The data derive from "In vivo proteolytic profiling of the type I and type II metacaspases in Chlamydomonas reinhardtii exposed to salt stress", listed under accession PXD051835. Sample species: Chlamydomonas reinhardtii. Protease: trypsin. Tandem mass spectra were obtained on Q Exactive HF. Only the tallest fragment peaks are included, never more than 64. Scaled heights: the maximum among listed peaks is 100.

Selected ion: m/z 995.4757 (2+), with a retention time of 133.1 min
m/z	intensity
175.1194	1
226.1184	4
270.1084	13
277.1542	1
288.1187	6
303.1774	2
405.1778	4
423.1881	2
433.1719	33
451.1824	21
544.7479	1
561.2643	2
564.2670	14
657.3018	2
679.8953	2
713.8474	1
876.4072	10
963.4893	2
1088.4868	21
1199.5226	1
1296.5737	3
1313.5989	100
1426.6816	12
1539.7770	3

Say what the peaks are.
175.1194 -> y1+ | 303.1774 -> y3+ | 561.2643 -> y5+ | 876.4072 -> y8+ | 1088.4868 -> y10+ | 544.7479 -> y10++ | 1313.5989 -> y12+ | 657.3018 -> y12++ | 1426.6816 -> y13+ | 713.8474 -> y13++ | 1539.7770 -> y14+ | 288.1187 -> b3+ | 451.1824 -> b4+ | 564.2670 -> b5+ | 1199.5226 -> y11-NH3+ | 1296.5737 -> y12-NH3+ | 270.1084 -> b3-H2O+ | 433.1719 -> b4-H2O+ | 423.1881 -> a4+ | 226.1184 -> int. PQ | 277.1542 -> int. YL

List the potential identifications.
[Acetyl]-SASYLLPQPDSVEEEGAR (confidence 0.99)